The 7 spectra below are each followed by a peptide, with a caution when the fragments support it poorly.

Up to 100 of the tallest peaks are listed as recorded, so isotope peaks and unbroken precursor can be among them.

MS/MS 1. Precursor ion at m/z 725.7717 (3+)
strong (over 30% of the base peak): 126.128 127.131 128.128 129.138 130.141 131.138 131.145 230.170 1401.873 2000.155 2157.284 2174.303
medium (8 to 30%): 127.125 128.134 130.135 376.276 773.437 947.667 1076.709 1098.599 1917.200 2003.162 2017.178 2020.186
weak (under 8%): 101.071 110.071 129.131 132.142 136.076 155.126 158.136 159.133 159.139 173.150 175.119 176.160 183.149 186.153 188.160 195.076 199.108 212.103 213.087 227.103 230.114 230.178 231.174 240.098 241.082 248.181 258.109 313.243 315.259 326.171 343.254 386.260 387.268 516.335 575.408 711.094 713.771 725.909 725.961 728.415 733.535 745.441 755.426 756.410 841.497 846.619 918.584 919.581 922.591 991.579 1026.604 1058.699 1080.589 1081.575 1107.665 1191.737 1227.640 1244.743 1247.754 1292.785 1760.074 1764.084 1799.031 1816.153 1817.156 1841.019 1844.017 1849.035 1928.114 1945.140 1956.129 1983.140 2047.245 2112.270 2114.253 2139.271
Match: [+229.1629]-IGC[+57.0215]LTPELSELK[+229.1629]K[+229.1629] [long shot] or [+229.1629]-AAIEAANLSEELK[+229.1629]K[+229.1629] selected as M+1 [long shot]
Neutral mass: 2174.293 Da
Ions assigned (top candidate):
* 126.128 = tag reporter
* 127.125 = tag reporter
* 127.131 = tag reporter
* 128.128 = tag reporter
* 128.134 = tag reporter
* 129.131 = tag reporter
* 129.138 = tag reporter
* 130.135 = tag reporter
* 130.141 = tag reporter
* 131.138 = tag reporter
* 131.145 = tag reporter
* 132.142 = tag reporter M+1
* 230.170 = cleaved tag
* 231.174 = cleaved tag M+1
* 315.259 = a1
* 343.254 = b1
* 376.276 = y1
* 733.535 = y2
* 846.619 = y3
* 1401.873 = y8

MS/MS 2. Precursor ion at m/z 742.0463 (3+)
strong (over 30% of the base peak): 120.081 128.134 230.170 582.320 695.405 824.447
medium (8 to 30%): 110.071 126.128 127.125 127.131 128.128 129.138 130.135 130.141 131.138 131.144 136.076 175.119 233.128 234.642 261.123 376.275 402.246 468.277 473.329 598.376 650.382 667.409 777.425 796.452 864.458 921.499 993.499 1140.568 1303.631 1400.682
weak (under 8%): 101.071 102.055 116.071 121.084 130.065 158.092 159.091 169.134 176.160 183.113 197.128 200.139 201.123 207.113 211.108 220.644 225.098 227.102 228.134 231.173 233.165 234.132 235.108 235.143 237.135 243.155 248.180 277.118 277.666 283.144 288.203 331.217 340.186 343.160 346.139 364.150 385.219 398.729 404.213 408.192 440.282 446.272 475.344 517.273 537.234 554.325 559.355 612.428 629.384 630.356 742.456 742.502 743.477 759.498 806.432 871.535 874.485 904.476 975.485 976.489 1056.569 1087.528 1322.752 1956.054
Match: [+229.1629]-THNLEPYFESFIN[+0.9840]NLR [near certain]
Elemental formula: C99[13C]4H151N24[15N]O30; Monoisotopic mass: 2223.1163 Da; From protein: Keratin, type II cytoskeletal 1 (KRT1, P04264); Species: Homo sapiens; Neutral mass: 2223.117 Da; Residues the ladder does not order: none
Ions assigned:
* 102.055 = imm. E
* 110.071 = imm. H
* 120.081 = imm. F
* 121.084 = imm. F M+1
* 126.128 = tag reporter
* 127.125 = tag reporter
* 127.131 = tag reporter
* 128.128 = tag reporter
* 128.134 = tag reporter
* 129.138 = tag reporter
* 130.135 = tag reporter
* 130.141 = tag reporter
* 131.138 = tag reporter
* 131.144 = tag reporter
* 136.076 = imm. Y
* 158.092 = y1-NH3
* 175.119 = y1
* 200.139 = int. NL-CO
* 207.113 = int. SF-CO
* 227.102 = int. EP
* 228.134 = int. NL
* 230.170 = cleaved tag
* 231.173 = cleaved tag M+1
* 233.128 = int. PY-CO
* 234.132 = int. PY-CO M+1
* 234.642 = b2^2+
* 235.108 = int. SF
* 235.143 = b2^2+ M+1
* 261.123 = int. PY
* 277.118 = int. FE
* 288.203 = y2
* 331.217 = b1
* 340.186 = int. LEP
* 343.160 = int. IN[+0.9840]N
* 346.139 = int. FES-H2O
* 364.150 = int. FES
* 385.219 = y3-NH3
* 402.246 = y3
* 404.213 = b5-NH3^2+
* 408.192 = int. PYF
* 440.282 = a2
* 468.277 = b2
* 517.273 = y4
* 537.234 = int. EPYF
* 554.325 = a3
* 582.320 = b3
* 630.356 = y5
* 667.409 = a4
* 695.405 = b4
* 777.425 = y6
* 796.452 = a5
* 806.432 = b5-H2O
* 824.447 = b5
* 864.458 = y7
* 904.476 = b6-NH3
* 921.499 = b6
* 975.485 = y8-H2O
* 993.499 = y8
* 1140.568 = y9
* 1303.631 = y10
* 1400.682 = y11

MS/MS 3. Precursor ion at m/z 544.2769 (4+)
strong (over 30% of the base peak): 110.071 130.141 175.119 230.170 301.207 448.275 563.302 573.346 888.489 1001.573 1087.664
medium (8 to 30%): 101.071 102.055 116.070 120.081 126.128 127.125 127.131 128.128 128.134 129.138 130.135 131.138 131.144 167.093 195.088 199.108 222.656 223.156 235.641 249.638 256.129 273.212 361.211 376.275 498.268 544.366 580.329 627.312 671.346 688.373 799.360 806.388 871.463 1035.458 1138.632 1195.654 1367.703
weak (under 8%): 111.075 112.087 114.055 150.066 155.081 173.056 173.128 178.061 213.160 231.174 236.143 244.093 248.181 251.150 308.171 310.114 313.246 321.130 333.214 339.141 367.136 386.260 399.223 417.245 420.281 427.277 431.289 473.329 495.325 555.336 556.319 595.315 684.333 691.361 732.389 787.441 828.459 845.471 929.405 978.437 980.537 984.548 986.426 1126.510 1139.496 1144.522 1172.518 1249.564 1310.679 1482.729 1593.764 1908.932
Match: [+229.1629]-AFDQDGDGHITVDELRR selected as M+1 [near certain]
Elemental formula: C89[13C]4H146N27[15N]O32; Monoisotopic mass: 2172.0762 Da; From protein: Calmodulin-like protein 5 (CALML5, Q9NZT1); Species: Homo sapiens; Neutral mass: 2173.078 Da (M+1 peak); Residues the ladder does not order: L15-R16
Ions assigned:
* 101.071 = imm. Q
* 102.055 = imm. E
* 110.071 = imm. H
* 111.075 = imm. H M+1
* 112.087 = imm. R-NH3
* 120.081 = imm. F
* 126.128 = tag reporter
* 127.125 = tag reporter
* 127.131 = tag reporter
* 128.128 = tag reporter
* 128.134 = tag reporter
* 129.138 = tag reporter
* 130.135 = tag reporter
* 130.141 = tag reporter
* 131.138 = tag reporter
* 131.144 = tag reporter
* 167.093 = int. GH-CO
* 173.056 = int. DG
* 175.119 = y1
* 195.088 = int. GH
* 222.656 = y3^2+
* 223.156 = int. HI-CO
* 230.170 = cleaved tag
* 231.174 = cleaved tag M+1
* 244.093 = int. DQ
* 251.150 = int. HI
* 273.212 = a1
* 301.207 = b1
* 308.171 = int. GHI
* 310.114 = int. DGH
* 367.136 = int. GDGH
* 399.223 = y10^3+
* 420.281 = a2
* 427.277 = y3-NH3
* 448.275 = b2
* 555.336 = y4-H2O
* 556.319 = y4-NH3
* 563.302 = b3
* 573.346 = y4
* 671.346 = y5-NH3
* 688.373 = y5
* 691.361 = b4
* 787.441 = y6
* 806.388 = b5
* 871.463 = y7-NH3
* 888.489 = y7
* 978.437 = b7
* 984.548 = y8-NH3
* 1001.573 = y8
* 1035.458 = b8
* 1138.632 = y9
* 1144.522 = a9
* 1172.518 = b9
* 1195.654 = y10
* 1310.679 = y11
* 1367.703 = y12
* 1482.729 = y13
* 1593.764 = y14-NH3

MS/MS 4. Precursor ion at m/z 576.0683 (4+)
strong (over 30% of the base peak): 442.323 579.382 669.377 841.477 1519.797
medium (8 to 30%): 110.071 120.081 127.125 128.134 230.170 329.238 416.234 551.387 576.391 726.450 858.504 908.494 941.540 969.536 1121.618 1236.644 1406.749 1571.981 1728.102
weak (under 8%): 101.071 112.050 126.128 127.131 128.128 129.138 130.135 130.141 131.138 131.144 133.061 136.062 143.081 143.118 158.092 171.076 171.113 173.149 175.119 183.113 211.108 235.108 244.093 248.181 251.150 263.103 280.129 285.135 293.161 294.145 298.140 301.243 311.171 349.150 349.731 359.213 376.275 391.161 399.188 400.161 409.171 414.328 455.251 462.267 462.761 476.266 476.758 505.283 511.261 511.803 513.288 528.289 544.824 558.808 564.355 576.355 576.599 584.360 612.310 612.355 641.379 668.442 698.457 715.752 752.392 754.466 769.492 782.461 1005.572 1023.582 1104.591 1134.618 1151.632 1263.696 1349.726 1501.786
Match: [+229.1629]-EGPVGLP[+15.9949]GIDGRP[+15.9949]GPIGPAGAR [likely]
Neutral mass: 2300.244 Da
Ions assigned:
* 126.128 = tag reporter
* 127.125 = tag reporter
* 127.131 = tag reporter
* 128.128 = tag reporter
* 128.134 = tag reporter
* 129.138 = tag reporter
* 130.135 = tag reporter
* 130.141 = tag reporter
* 131.138 = tag reporter
* 131.144 = tag reporter
* 158.092 = y1-NH3
* 175.119 = y1
* 230.170 = cleaved tag
* 311.171 = int. GPVG
* 359.213 = b1
* 399.188 = int. P[+15.9949]GID
* 416.234 = b2
* 511.261 = y6-NH3
* 513.288 = b3
* 528.289 = y6
* 584.360 = a4
* 612.310 = int. P[+15.9949]GIDGR
* 612.355 = b4
* 641.379 = y7
* 669.377 = b5
* 754.466 = a6
* 782.461 = b6
* 908.494 = y10
* 1104.591 = y12-NH3
* 1121.618 = y12
* 1236.644 = y13
* 1349.726 = y14
* 1406.749 = y15
* 1501.786 = y16-H2O
* 1519.797 = y16

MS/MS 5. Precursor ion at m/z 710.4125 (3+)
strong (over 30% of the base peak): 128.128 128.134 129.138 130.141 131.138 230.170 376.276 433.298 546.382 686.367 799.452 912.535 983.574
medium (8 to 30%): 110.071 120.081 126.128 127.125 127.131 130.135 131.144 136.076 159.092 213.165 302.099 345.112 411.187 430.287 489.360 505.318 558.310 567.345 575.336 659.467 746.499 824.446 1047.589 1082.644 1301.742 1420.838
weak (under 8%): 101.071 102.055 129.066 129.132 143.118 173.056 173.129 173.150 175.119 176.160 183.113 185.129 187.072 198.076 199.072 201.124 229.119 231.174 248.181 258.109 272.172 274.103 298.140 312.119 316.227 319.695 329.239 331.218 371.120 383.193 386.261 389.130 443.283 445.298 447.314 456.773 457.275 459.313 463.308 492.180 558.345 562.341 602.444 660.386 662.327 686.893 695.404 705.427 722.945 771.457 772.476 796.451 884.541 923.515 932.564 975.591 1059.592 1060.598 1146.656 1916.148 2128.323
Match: [+229.1629]-VNDQLIAVN[+0.9840]GESLLGK[+229.1629] [near certain]
Elemental formula: C88[13C]8H163N21[15N]2O30; Monoisotopic mass: 2128.2145 Da; From protein: Partitioning defective 3 homolog (PARD3, Q8TEW0); Species: Homo sapiens; Neutral mass: 2128.216 Da; Residues the ladder does not order: G10-E11
Ions assigned:
* 101.071 = imm. Q
* 102.055 = imm. E
* 126.128 = tag reporter
* 127.125 = tag reporter
* 127.131 = tag reporter
* 128.128 = tag reporter
* 128.134 = tag reporter
* 129.132 = tag reporter
* 129.138 = tag reporter
* 130.135 = tag reporter
* 130.141 = tag reporter
* 131.138 = tag reporter
* 131.144 = tag reporter
* 173.056 = int. N[+0.9840]G
* 173.129 = int. SL-CO
* 183.113 = int. SL-H2O
* 185.129 = int. IA
* 187.072 = int. GE
* 201.124 = int. SL
* 230.170 = cleaved tag
* 231.174 = cleaved tag M+1
* 274.103 = int. GES
* 302.099 = int. N[+0.9840]GE
* 329.239 = b1
* 376.276 = y1
* 389.130 = int. N[+0.9840]GES
* 433.298 = y2
* 443.283 = b2
* 546.382 = y3
* 558.310 = b3
* 659.467 = y4
* 686.367 = b4
* 746.499 = y5
* 771.457 = a5
* 799.452 = b5
* 884.541 = a6
* 912.535 = b6
* 932.564 = y7
* 983.574 = b7
* 1047.589 = y8
* 1082.644 = b8
* 1146.656 = y9

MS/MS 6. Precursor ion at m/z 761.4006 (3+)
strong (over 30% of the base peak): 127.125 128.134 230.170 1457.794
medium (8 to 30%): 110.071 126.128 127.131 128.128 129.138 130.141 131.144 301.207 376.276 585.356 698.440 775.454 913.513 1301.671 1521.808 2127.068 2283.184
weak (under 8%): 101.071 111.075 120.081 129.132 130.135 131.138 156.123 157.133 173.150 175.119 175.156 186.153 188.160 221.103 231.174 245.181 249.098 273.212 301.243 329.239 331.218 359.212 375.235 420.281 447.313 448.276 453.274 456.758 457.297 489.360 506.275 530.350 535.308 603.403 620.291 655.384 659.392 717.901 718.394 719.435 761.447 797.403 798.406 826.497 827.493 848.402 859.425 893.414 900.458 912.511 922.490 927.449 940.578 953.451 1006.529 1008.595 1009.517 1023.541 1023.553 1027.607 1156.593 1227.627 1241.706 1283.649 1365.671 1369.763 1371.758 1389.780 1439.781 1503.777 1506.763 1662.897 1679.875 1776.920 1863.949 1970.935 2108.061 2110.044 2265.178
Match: [+229.1629]-TC[+57.0215]EIDALK[+229.1629]GTNDSLMR [likely]
Neutral mass: 2281.180 Da
Ions assigned:
* 126.128 = tag reporter
* 127.125 = tag reporter
* 127.131 = tag reporter
* 128.128 = tag reporter
* 128.134 = tag reporter
* 129.132 = tag reporter
* 129.138 = tag reporter
* 130.135 = tag reporter
* 130.141 = tag reporter
* 131.138 = tag reporter
* 131.144 = tag reporter
* 175.119 = y1
* 230.170 = cleaved tag
* 231.174 = cleaved tag M+1
* 331.218 = b1
* 506.275 = y4
* 620.291 = b3
* 717.901 = y11^2+
* 848.402 = b5
* 893.414 = y8
* 1389.780 = b8
* 1662.897 = y13
* 1776.920 = b12
* 1863.949 = b13
* 2108.061 = b15

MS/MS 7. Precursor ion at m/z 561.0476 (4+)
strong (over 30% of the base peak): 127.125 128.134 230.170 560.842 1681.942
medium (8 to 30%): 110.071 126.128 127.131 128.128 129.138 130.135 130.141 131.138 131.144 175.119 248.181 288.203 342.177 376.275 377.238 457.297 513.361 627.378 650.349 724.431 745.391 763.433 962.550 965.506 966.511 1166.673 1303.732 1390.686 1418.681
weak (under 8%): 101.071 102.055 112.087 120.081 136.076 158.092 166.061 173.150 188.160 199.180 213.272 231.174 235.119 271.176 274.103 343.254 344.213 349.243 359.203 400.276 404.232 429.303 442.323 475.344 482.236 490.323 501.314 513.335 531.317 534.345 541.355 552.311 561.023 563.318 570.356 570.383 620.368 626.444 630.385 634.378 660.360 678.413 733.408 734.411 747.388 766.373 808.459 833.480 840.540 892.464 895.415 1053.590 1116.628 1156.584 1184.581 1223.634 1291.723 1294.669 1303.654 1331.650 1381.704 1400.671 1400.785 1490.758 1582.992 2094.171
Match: none found
Neutral mass: 2240.161 Da

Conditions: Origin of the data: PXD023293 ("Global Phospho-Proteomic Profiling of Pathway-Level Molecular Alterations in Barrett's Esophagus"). Sample organism: Homo sapiens. Protease: trypsin. Instrument: Q Exactive HF-X. Where isotope peaks gave a fragment's charge, it was converted to its singly charged m/z.